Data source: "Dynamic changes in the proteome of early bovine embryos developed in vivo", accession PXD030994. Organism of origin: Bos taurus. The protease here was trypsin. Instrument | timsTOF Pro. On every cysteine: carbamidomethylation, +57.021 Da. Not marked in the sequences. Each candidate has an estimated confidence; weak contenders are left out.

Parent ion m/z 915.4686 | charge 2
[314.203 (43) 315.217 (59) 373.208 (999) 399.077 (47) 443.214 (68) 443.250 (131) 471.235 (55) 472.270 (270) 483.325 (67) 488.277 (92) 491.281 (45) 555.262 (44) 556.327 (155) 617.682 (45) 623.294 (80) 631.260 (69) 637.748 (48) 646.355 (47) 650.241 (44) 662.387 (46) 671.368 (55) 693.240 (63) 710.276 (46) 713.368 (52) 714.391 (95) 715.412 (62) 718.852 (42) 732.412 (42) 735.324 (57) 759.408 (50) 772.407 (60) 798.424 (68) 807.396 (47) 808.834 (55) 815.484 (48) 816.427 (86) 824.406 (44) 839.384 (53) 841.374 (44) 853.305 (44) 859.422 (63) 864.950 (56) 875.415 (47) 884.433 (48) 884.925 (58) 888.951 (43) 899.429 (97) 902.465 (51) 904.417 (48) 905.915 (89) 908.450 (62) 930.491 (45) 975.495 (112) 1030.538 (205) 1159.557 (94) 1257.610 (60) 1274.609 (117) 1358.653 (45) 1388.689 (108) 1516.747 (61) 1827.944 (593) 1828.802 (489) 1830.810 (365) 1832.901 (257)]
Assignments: b3 314.203, y3 373.208, b4 443.250, y4 472.270, b5 556.327, b6 671.368, y6 714.391, y9 1030.538, y11 1274.609, b12 1358.653, y13 1516.747
Peptide: SLLELDETSQELVPEK
Chance of being right: 99%
Other contenders: n/a
PTMs: none | Formula: C79H132N18O31 | Calculated mass: 1828.9306 Da | Backbone bonds with an ion: 8 of 15 | Protein match: Discs, large (Drosophila) homolog-associated protein 5 (DLGAP5, Q08DQ9) | Residues: 59-74 | Order not fixed by the main ion series: S1-L3, T8-Q10, E11-L12, P14-K16